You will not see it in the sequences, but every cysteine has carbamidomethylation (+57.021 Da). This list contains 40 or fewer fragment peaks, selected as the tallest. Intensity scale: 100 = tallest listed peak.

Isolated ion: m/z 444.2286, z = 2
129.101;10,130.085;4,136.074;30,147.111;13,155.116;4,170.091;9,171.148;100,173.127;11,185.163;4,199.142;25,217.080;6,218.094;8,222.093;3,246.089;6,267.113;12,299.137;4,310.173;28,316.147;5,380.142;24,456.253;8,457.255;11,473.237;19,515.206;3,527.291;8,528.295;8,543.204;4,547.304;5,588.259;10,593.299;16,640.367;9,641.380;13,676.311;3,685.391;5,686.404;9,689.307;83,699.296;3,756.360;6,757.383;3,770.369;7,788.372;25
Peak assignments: y(1)-H2O (129.101), y(1)-NH3 (130.085), immonium Y (136.074), y(1) (147.111), a(2) (171.148), b(2) (199.142), internal-TD (217.080), y(2) (310.173), internal-VTD (316.147), internal-TDY (380.142), y(3) (473.237), internal-TDYY (543.204), y(4) (588.259), y(5) (689.307), y(6)-H2O (770.369), y(6) (788.372)
Top hit: VVTDYYK
Confidence: 99%
PTMs: none; Molecular formula: C42H62N8O13; Precursor mass error: -1.1 ppm; Intensity explained: 70%; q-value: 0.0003; Precursor neutral mass: 886.443 Da

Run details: Digestion: trypsin. Instrument: Orbitrap Exploris 480, HCD.